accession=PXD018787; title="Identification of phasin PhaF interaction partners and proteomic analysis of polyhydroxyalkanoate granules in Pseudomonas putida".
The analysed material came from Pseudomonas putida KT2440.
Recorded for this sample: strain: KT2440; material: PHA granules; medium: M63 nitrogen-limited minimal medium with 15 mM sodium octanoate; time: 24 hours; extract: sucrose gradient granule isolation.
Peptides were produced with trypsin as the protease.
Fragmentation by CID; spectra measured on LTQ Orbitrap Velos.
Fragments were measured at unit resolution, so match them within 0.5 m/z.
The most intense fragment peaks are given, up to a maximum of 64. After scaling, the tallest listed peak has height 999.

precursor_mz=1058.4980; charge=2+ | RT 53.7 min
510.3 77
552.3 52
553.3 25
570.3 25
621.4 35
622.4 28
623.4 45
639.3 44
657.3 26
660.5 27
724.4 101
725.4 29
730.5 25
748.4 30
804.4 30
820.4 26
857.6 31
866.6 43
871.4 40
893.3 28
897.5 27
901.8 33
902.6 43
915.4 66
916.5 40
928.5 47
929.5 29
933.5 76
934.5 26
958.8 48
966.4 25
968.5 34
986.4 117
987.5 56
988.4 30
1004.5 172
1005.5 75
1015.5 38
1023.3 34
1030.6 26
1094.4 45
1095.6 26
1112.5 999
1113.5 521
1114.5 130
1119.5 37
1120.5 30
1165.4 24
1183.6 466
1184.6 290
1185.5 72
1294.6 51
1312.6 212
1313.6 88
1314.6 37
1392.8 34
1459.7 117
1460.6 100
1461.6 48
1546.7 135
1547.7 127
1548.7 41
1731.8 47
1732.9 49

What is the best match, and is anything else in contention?
EALAGQSFEAPSGFTLTM(ox)DK 99%

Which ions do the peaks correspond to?
1112.5 is y10 | 1113.5 is y10 M+1 | 1183.6 is y11 | 1184.6 is y11 M+1 | 1312.6 is y12 | 1004.5 is b10 | 1546.7 is y14 | 1547.7 is y14 M+1 | 986.4 is b10-H2O | 1459.7 is y13 | 724.4 is y6 | 1460.6 is y13 M+1 | 1313.6 is y12 M+1 | 510.3 is y4 | 933.5 is b9 | 1005.5 is b10 M+1 | 915.4 is b9-H2O | 552.3 is b6-H2O | 1294.6 is y12-H2O | 1732.9 is y16 M+1 | 928.5 is y8 | 1731.8 is y16 | 623.4 is y5 | 639.3 is b7-H2O | 866.6 is y16(2+) | 871.4 is y7 | 1015.5 is y9 | 1392.8 is b14 | 804.4 is b8 | 929.5 is y8 M+1 | 725.4 is y6 M+1 | 657.3 is b7 | 934.5 is b9 M+1 | 730.5 is y13(2+) | 570.3 is b6

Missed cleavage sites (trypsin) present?
Missed cleavages: none.

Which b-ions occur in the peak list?
b6, b7, b8, b9, b10 and b14.